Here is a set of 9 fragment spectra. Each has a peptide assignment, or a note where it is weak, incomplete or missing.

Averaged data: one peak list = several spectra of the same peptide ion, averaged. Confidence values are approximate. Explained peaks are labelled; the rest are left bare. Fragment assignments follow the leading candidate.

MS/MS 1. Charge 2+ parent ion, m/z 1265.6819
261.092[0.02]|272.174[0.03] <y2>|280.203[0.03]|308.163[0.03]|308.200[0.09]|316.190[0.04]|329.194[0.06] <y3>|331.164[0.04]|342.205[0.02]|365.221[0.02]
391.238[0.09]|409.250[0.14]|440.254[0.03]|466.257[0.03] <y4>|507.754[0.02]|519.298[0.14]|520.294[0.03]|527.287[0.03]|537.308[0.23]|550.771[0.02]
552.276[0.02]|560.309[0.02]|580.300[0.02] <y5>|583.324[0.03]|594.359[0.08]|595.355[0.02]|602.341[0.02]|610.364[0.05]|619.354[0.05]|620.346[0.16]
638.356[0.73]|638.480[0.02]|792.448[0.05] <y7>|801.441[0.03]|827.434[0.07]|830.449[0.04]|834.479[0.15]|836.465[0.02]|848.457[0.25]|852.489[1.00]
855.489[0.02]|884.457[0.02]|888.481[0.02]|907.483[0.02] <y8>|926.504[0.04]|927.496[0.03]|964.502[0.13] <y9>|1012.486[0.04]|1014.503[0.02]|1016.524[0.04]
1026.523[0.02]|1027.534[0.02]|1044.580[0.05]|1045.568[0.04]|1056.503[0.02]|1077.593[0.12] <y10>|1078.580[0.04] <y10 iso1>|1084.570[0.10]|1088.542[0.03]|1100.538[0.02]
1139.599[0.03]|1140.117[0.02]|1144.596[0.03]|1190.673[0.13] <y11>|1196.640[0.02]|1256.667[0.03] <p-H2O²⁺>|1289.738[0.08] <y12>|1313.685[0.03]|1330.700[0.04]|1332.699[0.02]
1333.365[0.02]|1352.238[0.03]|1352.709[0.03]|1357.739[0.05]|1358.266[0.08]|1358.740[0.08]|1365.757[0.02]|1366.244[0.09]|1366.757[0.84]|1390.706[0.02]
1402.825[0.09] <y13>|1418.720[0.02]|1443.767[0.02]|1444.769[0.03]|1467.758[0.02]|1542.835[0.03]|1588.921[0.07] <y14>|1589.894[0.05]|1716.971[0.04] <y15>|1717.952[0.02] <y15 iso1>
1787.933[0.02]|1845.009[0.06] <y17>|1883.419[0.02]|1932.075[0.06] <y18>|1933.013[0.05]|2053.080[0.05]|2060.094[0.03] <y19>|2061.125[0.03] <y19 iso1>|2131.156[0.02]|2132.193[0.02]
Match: E[Glu->pyro-Glu]LFVQSGAQWLVILGDVLNHGPR 99%
Modifications: cyclisation to pyroglutamate on E1
Monoisotopic mass: 2529.3492 Da
Explained intensity: 16%
Backbone bonds with an ion: 16 of 22
Order not fixed by the main ion series: E1-V4, G7-A8, V17-L18, P22-R23

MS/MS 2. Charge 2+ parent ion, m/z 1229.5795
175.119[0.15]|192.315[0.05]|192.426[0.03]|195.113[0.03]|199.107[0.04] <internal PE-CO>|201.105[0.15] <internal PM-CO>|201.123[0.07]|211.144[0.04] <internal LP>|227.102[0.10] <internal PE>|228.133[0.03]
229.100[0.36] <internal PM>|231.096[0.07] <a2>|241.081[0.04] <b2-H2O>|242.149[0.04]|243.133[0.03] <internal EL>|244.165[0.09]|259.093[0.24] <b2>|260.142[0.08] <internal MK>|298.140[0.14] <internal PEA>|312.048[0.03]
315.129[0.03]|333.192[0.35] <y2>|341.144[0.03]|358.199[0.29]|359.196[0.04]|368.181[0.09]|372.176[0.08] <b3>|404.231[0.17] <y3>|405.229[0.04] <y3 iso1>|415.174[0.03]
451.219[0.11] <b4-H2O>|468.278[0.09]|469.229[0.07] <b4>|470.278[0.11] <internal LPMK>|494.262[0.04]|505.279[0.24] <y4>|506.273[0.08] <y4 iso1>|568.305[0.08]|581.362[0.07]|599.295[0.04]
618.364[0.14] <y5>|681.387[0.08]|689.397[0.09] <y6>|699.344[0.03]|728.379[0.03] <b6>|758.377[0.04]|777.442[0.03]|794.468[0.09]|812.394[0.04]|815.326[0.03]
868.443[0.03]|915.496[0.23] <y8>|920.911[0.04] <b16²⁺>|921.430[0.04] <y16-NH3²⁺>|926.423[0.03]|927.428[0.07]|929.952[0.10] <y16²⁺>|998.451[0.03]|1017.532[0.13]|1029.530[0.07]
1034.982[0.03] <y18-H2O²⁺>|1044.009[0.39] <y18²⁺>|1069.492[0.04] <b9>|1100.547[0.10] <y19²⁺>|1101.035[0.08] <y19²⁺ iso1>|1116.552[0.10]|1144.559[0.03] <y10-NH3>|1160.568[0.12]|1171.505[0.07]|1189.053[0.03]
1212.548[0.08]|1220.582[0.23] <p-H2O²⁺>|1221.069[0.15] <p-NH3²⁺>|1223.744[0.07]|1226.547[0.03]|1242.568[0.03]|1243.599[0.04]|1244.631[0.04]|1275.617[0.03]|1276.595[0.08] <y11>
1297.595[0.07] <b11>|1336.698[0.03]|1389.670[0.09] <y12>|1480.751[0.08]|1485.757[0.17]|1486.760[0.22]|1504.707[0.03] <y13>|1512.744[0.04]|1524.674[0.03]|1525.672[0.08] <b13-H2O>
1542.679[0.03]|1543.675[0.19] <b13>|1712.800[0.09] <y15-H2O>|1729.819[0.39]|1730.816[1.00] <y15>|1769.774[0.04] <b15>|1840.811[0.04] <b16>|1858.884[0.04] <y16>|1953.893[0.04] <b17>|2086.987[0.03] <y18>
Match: EELPMKPEDIDMN[Deamidated]PEALTAWK 99%
Modifications: deamidation on N13
Monoisotopic mass: 2457.1444 Da
Explained intensity: 62%
Backbone bonds with an ion: 15 of 20
Order not fixed by the main ion series: P7-E8, M12-N13, P14-E15, W20-K21

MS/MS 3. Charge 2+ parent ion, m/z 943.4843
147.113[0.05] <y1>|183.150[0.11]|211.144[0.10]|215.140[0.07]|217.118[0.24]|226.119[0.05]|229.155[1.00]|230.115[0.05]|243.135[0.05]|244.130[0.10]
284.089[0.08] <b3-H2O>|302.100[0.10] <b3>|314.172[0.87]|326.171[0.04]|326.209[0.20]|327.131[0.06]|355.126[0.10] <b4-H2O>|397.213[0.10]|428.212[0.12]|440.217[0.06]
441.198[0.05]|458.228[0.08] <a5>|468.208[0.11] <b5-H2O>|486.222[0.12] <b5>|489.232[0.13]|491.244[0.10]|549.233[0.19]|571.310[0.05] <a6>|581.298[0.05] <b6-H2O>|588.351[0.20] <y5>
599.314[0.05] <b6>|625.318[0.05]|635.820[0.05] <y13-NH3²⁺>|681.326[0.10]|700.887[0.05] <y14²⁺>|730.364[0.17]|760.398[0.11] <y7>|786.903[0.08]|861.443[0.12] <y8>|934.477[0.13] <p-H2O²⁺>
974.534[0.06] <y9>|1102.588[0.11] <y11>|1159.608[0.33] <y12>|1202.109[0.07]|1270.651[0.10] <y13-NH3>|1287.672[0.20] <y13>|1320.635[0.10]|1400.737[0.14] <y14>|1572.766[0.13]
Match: EGDALLQGGALTGN[Deamidated]GRVEK 99%
Modifications: deamidation on N14
Monoisotopic mass: 1884.9541 Da
Explained intensity: 35%
Backbone bonds with an ion: 10 of 18
Order not fixed by the main ion series: E1-D3, A4-L5, G9-A10, G13-N14, G15-E18

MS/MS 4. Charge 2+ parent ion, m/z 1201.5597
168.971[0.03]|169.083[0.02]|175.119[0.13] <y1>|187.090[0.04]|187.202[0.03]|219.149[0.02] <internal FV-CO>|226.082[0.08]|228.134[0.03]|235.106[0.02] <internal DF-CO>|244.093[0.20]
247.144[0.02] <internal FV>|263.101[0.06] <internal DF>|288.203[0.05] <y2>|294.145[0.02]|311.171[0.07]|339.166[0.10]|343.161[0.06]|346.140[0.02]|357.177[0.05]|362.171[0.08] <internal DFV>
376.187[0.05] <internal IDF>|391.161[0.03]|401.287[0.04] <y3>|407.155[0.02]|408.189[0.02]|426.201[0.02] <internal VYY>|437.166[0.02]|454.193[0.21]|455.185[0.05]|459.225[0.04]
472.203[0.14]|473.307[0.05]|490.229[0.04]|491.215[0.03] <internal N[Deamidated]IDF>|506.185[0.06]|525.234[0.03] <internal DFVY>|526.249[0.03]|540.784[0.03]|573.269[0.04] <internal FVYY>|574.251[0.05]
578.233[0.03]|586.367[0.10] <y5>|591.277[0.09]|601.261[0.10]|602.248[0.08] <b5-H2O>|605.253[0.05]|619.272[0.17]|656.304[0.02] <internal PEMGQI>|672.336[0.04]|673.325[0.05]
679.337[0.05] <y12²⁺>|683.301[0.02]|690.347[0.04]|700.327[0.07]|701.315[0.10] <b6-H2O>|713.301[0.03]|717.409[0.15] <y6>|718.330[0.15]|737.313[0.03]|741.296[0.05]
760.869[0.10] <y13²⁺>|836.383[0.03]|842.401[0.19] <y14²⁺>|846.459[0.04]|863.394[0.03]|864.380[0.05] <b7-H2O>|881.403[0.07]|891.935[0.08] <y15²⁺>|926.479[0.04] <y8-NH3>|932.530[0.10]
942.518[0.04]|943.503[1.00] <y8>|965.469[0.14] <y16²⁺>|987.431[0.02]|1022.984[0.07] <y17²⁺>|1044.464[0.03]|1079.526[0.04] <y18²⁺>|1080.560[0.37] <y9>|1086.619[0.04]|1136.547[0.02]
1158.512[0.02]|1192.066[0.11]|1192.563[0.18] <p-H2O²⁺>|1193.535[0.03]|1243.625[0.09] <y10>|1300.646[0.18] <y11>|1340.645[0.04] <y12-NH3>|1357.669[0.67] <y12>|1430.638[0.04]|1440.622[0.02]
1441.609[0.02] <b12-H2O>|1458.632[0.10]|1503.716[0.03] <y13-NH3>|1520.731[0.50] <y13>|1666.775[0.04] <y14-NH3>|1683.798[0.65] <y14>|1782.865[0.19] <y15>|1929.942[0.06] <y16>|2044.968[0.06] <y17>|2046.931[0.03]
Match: EN[Deamidated]IDFVYYGGYHPEMGQILR 99%
Modifications: deamidation on N2
Monoisotopic mass: 2401.1049 Da
Explained intensity: 64%
Backbone bonds with an ion: 16 of 19
Order not fixed by the main ion series: E1-N2, P13-E14, G16-Q17

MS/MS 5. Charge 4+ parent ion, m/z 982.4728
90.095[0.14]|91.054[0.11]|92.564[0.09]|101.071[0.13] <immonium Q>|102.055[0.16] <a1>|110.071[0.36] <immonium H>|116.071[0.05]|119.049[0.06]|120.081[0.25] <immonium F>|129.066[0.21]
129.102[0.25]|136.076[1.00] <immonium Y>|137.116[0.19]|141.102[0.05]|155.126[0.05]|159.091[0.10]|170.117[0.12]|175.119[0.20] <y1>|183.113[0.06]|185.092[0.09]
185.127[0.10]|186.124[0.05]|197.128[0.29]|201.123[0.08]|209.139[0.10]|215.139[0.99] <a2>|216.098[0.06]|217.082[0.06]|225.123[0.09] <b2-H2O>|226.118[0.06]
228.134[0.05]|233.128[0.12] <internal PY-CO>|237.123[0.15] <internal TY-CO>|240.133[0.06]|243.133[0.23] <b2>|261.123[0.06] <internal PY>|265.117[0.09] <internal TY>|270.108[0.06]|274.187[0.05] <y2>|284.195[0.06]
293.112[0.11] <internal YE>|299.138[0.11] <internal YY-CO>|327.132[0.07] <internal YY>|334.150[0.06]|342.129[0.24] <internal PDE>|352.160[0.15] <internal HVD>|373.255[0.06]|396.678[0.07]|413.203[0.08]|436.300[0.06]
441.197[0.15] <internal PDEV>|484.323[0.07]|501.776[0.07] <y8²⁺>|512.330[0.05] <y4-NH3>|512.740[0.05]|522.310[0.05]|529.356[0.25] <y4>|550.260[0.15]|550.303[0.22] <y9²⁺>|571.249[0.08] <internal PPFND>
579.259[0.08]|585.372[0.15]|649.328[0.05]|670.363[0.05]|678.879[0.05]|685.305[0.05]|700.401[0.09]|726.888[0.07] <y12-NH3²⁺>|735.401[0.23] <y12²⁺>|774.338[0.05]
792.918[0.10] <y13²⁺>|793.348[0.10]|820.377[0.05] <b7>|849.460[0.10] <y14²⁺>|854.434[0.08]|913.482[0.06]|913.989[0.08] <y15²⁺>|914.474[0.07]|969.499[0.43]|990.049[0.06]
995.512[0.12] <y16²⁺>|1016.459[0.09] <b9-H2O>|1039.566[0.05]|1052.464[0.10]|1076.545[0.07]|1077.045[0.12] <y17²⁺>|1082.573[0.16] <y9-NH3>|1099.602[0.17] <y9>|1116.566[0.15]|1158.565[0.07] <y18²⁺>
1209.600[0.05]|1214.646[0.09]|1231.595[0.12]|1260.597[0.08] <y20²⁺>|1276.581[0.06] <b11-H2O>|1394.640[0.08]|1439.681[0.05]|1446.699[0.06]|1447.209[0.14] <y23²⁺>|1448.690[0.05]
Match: EIPDEVHVDPYLCTYYYEIN[Deamidated]NQKPPFNDVRVR 90%; else EIPDEVHVDPYLCTYYYEINN[Deamidated]QKPPFNDVRVR 5%
The site of the modification is ambiguous.
Modifications: deamidation on N20
Monoisotopic mass: 3925.8621 Da
Explained intensity: 56%
Backbone bonds with an ion: 16 of 31
Order not fixed by the main ion series: E1-I2, P3-H7, V8-D9, P10-L12, C13-T14, N21-K23, P25-D28, V29-R30

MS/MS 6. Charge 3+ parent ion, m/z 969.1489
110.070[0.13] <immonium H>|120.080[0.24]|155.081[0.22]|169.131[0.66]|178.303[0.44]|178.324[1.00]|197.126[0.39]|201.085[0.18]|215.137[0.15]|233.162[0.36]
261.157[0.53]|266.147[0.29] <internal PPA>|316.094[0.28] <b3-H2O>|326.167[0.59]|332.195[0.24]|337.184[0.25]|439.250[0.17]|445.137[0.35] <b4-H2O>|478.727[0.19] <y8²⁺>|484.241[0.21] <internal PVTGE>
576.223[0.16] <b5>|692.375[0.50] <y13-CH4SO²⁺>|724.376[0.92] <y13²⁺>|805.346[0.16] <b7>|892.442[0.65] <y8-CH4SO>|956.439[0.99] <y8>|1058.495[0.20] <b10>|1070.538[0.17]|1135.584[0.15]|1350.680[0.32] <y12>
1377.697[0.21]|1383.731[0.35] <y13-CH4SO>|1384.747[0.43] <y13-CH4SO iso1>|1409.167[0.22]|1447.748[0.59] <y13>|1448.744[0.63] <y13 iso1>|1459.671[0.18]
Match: EGM[Oxidation]ELTQGPVTGELPPALLPIEEHGM[Oxidation]K 60%

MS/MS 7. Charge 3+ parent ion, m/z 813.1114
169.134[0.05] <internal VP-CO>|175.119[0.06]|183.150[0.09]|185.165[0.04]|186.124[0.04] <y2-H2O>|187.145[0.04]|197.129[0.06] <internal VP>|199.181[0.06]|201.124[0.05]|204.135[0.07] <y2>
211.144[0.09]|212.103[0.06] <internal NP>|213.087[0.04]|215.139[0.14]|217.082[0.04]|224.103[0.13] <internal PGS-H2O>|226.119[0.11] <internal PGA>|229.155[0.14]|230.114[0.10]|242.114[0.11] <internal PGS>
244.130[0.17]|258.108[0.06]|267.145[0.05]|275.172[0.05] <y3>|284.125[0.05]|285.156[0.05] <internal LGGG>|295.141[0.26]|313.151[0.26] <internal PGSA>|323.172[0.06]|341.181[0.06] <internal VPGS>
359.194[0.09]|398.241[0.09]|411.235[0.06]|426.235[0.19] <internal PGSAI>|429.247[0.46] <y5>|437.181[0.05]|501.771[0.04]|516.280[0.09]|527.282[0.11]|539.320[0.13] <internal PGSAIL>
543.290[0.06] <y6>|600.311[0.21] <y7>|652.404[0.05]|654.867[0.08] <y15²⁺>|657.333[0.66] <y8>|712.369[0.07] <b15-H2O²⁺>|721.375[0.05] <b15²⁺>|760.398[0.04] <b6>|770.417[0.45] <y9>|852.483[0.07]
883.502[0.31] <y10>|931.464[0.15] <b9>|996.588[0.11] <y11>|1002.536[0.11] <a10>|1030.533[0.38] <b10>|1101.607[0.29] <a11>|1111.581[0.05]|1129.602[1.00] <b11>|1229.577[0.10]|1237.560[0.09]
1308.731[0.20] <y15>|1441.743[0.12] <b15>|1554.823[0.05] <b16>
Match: EFDRVLGGGVVPGSAILIGGNPGAGK 99%
Modifications: none
Monoisotopic mass: 2436.3125 Da
Explained intensity: 72%
Backbone bonds with an ion: 13 of 25
Order not fixed by the main ion series: E1-L6, P12-A15, P22-G23, G25-K26

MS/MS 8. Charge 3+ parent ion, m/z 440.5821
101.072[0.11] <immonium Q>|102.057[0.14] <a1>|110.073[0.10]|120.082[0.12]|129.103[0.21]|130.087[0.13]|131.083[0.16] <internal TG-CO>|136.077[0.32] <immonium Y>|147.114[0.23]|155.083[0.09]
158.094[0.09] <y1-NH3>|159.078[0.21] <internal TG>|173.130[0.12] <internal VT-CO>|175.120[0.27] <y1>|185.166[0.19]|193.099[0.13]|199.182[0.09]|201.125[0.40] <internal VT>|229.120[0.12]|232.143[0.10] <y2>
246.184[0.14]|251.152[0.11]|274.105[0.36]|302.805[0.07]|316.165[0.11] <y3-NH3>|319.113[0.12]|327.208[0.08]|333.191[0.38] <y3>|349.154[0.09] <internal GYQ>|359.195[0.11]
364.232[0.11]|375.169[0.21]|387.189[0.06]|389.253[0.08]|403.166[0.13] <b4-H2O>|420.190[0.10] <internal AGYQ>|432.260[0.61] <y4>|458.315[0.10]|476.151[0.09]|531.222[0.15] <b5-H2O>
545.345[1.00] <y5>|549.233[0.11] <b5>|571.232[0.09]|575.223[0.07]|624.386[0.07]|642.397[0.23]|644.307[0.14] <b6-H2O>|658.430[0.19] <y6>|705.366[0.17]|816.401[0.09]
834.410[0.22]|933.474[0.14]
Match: EAGYQLIIVTGR 99%
Modifications: none
Monoisotopic mass: 1318.7245 Da
Explained intensity: 55%
Backbone bonds with an ion: 7 of 11
Order not fixed by the main ion series: E1-Q5

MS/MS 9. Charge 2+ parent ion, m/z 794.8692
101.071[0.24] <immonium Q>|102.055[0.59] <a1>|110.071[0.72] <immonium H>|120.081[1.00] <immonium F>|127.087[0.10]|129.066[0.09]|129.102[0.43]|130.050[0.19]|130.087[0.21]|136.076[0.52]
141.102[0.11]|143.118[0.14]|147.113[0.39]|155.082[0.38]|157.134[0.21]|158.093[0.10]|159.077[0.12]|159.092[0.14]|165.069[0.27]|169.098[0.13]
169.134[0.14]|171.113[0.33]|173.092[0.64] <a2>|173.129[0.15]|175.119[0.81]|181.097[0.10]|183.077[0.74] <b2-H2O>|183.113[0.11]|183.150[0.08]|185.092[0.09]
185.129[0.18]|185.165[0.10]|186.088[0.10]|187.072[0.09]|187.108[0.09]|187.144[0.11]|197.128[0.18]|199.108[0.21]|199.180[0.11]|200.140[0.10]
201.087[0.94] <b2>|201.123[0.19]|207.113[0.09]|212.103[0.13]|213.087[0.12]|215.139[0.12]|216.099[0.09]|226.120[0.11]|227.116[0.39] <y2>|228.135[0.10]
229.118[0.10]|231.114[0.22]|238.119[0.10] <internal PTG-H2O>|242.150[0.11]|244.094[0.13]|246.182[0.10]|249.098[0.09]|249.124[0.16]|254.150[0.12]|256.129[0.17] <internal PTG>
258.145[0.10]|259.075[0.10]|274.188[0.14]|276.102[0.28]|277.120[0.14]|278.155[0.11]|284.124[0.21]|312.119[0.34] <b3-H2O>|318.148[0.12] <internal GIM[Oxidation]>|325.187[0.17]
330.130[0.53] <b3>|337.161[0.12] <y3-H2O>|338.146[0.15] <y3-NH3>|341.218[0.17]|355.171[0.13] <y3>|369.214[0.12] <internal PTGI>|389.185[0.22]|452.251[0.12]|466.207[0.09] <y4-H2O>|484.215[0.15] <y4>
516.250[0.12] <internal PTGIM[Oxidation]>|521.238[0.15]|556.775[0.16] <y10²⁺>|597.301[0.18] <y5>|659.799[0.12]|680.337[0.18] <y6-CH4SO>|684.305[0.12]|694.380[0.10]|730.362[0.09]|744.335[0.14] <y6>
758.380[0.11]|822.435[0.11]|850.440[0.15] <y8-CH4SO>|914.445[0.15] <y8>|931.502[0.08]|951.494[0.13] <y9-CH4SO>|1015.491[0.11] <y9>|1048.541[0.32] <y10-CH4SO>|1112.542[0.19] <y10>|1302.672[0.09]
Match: EAEFPTGIM[Oxidation]LEQHA 99%
Modifications: oxidation on M9
Monoisotopic mass: 1587.7239 Da
Explained intensity: 45%
Backbone bonds with an ion: 10 of 13
Order not fixed by the main ion series: E1-A2, G7-I8, H13-A14

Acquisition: In terms of species, the sample is from Escherichia coli. Fragmentation by HCD.